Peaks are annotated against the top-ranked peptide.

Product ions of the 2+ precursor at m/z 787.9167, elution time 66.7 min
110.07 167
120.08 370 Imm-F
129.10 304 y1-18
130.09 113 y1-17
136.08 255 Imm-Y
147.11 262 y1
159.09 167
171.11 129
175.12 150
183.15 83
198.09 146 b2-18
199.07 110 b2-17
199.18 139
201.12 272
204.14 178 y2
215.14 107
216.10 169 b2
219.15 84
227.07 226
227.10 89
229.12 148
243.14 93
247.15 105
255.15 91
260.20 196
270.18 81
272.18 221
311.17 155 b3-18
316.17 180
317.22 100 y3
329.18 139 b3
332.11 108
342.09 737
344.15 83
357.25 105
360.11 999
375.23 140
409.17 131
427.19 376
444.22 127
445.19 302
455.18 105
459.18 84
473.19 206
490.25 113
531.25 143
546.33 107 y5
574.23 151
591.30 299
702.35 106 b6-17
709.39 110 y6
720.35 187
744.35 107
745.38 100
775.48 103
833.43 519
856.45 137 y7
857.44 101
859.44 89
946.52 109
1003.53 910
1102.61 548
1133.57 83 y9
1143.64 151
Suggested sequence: QSLLNYFYTQIGK [confident]
Modifications: none
Molecular formula: C74H111N17O21
Precursor error: +3.0 ppm
Measured neutral mass: 1573.819 Da
Another precursor seems to contribute: EDDIVGILETDDIK (2+), giving 260.20 (y2); 360.11 (b3); 375.23 (y3); 473.19 (b4); 490.25 (y4); 591.30 (y5); 720.35 (y6); 833.43 (y7); 946.52 (y8); 1003.53 (y9); 1102.61 (y10)

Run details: Protease for the digest: trypsin. How were the ions fragmented? By HCD.